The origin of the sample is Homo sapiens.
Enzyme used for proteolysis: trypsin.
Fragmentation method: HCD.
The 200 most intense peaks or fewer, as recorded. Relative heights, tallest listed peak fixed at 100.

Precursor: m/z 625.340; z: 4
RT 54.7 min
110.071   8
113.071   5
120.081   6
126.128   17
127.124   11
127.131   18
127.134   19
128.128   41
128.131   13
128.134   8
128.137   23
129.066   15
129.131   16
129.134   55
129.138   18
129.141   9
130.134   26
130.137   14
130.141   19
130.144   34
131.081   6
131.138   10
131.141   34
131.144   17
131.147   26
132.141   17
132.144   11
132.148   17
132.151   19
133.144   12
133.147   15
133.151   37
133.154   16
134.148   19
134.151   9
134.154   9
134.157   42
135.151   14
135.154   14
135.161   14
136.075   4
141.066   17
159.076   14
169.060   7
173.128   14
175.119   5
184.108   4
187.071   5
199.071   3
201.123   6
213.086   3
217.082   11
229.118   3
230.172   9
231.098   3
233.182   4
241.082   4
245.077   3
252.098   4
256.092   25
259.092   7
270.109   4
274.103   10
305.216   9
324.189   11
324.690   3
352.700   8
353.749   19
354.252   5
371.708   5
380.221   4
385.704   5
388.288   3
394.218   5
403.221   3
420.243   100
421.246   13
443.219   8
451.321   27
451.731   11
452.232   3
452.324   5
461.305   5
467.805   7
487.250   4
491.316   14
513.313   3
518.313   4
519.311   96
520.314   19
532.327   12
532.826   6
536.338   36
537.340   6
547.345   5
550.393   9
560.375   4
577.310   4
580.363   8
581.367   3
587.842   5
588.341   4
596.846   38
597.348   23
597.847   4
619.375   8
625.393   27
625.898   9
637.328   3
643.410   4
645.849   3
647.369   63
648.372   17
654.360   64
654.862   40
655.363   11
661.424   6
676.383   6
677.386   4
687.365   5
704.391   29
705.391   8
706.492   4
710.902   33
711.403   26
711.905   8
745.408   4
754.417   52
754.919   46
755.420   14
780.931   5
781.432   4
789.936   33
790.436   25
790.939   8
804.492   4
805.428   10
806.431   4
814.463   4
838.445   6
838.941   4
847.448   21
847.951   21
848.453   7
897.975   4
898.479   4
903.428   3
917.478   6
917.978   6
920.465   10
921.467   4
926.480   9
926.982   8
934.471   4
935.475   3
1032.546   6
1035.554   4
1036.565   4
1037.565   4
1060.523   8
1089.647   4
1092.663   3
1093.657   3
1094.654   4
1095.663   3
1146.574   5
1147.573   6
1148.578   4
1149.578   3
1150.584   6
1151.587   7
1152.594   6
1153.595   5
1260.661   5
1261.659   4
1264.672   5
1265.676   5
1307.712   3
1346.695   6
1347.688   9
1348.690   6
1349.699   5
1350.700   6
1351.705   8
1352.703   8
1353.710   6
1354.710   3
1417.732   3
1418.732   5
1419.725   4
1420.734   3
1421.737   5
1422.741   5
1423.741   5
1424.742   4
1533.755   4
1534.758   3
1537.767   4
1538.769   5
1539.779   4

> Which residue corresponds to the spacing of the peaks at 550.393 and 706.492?
The difference is 156.099, which corresponds to arginine (R), residue mass 156.101.

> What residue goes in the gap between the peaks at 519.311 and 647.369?
The step is 128.058; glutamine (Q) has residue mass 128.059 and matches it.

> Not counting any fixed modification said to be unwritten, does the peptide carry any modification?
Yes. Mods: a TMTpro tag on the N-terminus and a TMTpro tag on K17.

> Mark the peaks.
y1 +K(tmtpro) = 451.321, y2 +V = 550.393, y3 +R = 706.492, y3++ = 353.749, y5++ +LD = 467.805, y6++ +E = 532.327, y7++ +E = 596.846, y8 +D = 1307.712, y8++ = 654.360, y9++ +L = 710.902, y10++ +S = 754.417, y11++ +A = 789.936, y12++ +D = 847.448, y13++ +T = 897.975, y14++ +G = 926.480, b1 +(tmtpro)-D = 420.243, b2 +V = 519.311, b3 +Q = 647.369, b4 +G = 704.391, b6 +TD = 920.465, y4-NH3 = 804.492, y7-H2O++ = 587.842, y8-NH3++ = 645.849, y10-H2O++ = 745.408, y11-H2O++ = 780.931, y12-H2O++ = 838.445, y14-H2O++ = 917.478, b4-NH3 = 687.365, b8-H2O = 1060.523, a2 = 491.316, a3 = 619.375, int. GT-CO = 131.081, int. GT-H2O = 141.066, int. GT = 159.076, int. SL-CO = 173.128, int. DA = 187.071, int. TD-H2O = 199.071, int. SL = 201.123, int. TD = 217.082, int. LD = 229.118, int. EE-CO = 231.098, int. EE-H2O = 241.082, int. DE = 245.077, int. GTD-H2O = 256.092, int. EE = 259.092, int. GTD = 274.103, intact tag = 305.216, reporter ion = 126.128, reporter ion = 127.124, reporter ion = 127.131, reporter ion = 127.134, reporter ion = 128.128, reporter ion = 128.131, reporter ion = 128.134, reporter ion = 128.137, reporter ion = 129.131, reporter ion = 129.134, reporter ion = 129.138, reporter ion = 129.141, reporter ion = 130.134, reporter ion = 130.137, reporter ion = 130.141, reporter ion = 130.144, reporter ion = 131.138, reporter ion = 131.141, reporter ion = 131.144, reporter ion = 131.147, reporter ion = 132.141, reporter ion = 132.144, reporter ion = 132.148, reporter ion = 132.151, reporter ion = 133.144, reporter ion = 133.147, reporter ion = 133.151, reporter ion = 133.154, reporter ion = 134.148, reporter ion = 134.151, reporter ion = 134.154, reporter ion = 134.157, reporter ion = 135.151, reporter ion = 135.154, reporter ion = 135.161, y3++ isotope = 354.252, b1 isotope = 421.246, y1 isotope = 452.324, b2 isotope = 520.314, y6++ isotope = 532.826, y7-H2O++ isotope = 588.341, y7++ isotope = 597.348, y7++ 2nd isotope = 597.847, b3 isotope = 648.372, y8++ isotope = 654.862, y8++ 2nd isotope = 655.363, b4 isotope = 705.391, y9++ isotope = 711.403, y9++ 2nd isotope = 711.905, y10++ isotope = 754.919, y10++ 2nd isotope = 755.420, y11-H2O++ isotope = 781.432, y11++ isotope = 790.436, y11++ 2nd isotope = 790.939, y12-H2O++ isotope = 838.941, y12++ isotope = 847.951, y12++ 2nd isotope = 848.453, y13++ isotope = 898.479, y14-H2O++ isotope = 917.978, b6 isotope = 921.467, y14++ isotope = 926.982

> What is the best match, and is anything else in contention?
(tmtpro)-DVQGTDASLDEELDRVK(tmtpro)
Conf.: 0.90

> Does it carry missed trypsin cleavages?
1 in total, after R15.

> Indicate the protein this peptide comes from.
Stomatin-like protein 2, mitochondrial (STOML2, Q9UJZ1), residues 338 to 354.